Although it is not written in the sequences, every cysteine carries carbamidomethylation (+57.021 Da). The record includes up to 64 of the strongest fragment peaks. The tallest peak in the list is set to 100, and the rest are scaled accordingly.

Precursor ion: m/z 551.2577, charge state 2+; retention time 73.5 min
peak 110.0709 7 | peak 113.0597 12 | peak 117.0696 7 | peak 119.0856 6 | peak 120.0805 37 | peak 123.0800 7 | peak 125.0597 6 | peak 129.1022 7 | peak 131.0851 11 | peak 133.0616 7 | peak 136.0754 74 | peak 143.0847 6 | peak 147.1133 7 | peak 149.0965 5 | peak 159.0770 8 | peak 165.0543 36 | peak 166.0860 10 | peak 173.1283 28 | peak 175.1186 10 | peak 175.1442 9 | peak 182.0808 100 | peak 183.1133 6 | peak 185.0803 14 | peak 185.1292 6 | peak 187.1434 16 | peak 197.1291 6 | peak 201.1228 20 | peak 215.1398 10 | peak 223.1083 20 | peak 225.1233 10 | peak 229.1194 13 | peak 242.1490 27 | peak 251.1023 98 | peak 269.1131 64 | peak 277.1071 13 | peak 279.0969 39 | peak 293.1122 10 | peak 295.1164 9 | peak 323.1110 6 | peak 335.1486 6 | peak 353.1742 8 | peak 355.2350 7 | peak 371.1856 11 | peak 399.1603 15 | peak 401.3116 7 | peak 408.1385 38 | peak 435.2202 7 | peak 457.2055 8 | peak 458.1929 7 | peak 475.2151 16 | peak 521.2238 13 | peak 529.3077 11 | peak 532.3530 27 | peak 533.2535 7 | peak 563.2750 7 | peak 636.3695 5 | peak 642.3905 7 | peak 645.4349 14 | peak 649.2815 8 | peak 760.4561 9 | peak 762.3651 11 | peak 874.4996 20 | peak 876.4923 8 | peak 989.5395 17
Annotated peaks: Imm-Y = 136.0754, internal AS = 159.0770, y1 = 182.0808, internal LA = 185.1292, internal LQ = 242.1490, a2 = 251.1023, y2 = 269.1131, b2 = 279.0969, internal YE = 293.1122, internal LQL = 355.2350, b3 = 408.1385, y4-H2O = 435.2202, b4 = 521.2238, b5 = 649.2815, b6 = 762.3651
Likeliest peptide: DYELQLASY (99%)
Elemental formula: C50H72N10O18 | Share of listed intensity explained: 47% | Bond coverage: 7 of 8 | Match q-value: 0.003 | Source protein: Desmoplakin (DSP, P15924) | Location: 960-968 | Termini: one end was not made by the enzyme

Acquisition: Sample species: Homo sapiens. Recorded for this sample: material: laser-microdissected kidney biopsy tissue (FFPE); clinical group: idiopathic nephrotic syndrome. Proteins were digested with trypsin. The peptide ions were fragmented by HCD; the mass spectrometer was Orbitrap Exploris 480.